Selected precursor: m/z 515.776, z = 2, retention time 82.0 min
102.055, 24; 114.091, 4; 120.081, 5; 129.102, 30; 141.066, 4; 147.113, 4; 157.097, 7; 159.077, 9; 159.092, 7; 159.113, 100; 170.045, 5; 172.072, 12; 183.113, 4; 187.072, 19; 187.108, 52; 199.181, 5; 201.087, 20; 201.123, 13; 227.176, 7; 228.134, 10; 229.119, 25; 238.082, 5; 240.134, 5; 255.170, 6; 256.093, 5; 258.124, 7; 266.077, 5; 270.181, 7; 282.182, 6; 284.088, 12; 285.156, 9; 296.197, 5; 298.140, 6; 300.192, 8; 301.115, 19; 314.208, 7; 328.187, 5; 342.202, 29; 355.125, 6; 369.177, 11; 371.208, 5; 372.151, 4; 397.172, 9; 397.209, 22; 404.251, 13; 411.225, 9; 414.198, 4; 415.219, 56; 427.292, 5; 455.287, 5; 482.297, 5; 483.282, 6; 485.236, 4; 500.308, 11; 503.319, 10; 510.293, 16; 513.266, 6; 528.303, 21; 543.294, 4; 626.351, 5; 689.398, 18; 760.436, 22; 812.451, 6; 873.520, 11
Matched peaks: a2 at 159.113, b4 at 415.219, b2 at 187.108, internal-IDI at 342.202, immonium E at 102.055, b4-18 at 397.209, b5 at 528.303, y2-18 at 201.087, internal-NGE at 301.115, b5-18 at 510.293, a5 at 500.308, internal-ING at 285.156, b3 at 300.192, b3-18 at 282.182, b8 at 812.451, internal-IDII at 455.287, internal-VID at 328.187, y4-18 at 372.151, y5-18 at 485.236, internal-INGE at 414.198
Match: SVIDIINGEA
Estimated confidence: 99%
Next best: none found
Mods: none
From protein: COP9 signalosome complex subunit 6 (COPS6, Q7L5N1)
Position in protein: 170-179
Taxon: Homo sapiens
Measured neutral mass: 1029.537 Da
Probable co-eluting peptide: GVLAWVKEK, charge 2, m/z 515.31; its peaks: y1 at 147.113, b2 at 157.097, b3 at 270.181, y3 at 404.251, y4 at 503.319, y5 at 689.398, y6 at 760.436, y7 at 873.520

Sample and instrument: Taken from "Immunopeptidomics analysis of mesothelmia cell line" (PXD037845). organism=Homo sapiens. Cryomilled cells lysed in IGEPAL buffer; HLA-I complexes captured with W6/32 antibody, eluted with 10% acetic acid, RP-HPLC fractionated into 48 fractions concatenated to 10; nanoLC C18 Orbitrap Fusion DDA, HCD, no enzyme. The peptides went into the measurement without being digested by a protease. The measurements were made on Orbitrap Fusion.